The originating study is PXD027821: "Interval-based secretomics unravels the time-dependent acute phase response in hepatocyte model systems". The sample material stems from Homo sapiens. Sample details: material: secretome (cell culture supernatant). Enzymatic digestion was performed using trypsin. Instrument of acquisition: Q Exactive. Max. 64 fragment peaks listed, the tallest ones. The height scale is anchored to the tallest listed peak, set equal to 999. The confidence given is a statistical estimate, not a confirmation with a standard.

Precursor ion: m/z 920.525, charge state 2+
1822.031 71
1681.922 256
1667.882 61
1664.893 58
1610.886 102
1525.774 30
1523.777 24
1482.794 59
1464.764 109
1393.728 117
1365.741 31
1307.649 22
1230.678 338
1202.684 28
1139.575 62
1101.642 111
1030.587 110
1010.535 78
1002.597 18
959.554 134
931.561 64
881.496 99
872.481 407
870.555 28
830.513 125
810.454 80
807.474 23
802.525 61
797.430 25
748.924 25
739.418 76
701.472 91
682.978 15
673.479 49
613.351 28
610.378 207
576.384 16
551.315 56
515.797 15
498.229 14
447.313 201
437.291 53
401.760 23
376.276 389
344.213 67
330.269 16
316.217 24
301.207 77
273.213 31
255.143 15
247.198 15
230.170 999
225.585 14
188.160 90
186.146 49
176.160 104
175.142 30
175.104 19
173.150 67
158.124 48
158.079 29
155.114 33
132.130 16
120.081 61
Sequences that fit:
* (tmt)-NK(tmt)EEAAEYAK(tmt) (secure, 99%)
Modified residues: a TMT 6/10/11-plex tag on the N-terminus, a TMT 6/10/11-plex tag on K2 and a TMT 6/10/11-plex tag on K10 | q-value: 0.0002 | Protein match: Small ribosomal subunit protein eS6 (RPS6, P62753) | Position in protein: 202-211 | Residues whose order the peaks leave open: none
Fragment assignments:
m/z 230.170: whole tag
m/z 376.276: y1
m/z 1230.678: b7
m/z 610.378: y3
m/z 447.313: y2
m/z 959.554: b4
m/z 830.513: b3
m/z 1393.728: b8
m/z 1101.642: b6
m/z 1030.587: b5
m/z 1464.764: b9
m/z 881.496: y6
m/z 701.472: b2
m/z 810.454: y5
m/z 1010.535: y7
m/z 739.418: y4
m/z 344.213: b1
m/z 931.561: a4
m/z 1139.575: y8
m/z 802.525: a3
m/z 551.315: b6^2
m/z 673.479: a2
m/z 1365.741: a8
m/z 1202.684: a7
m/z 748.924: y9^2
m/z 316.217: a1
m/z 1002.597: a5
m/z 515.797: b5^2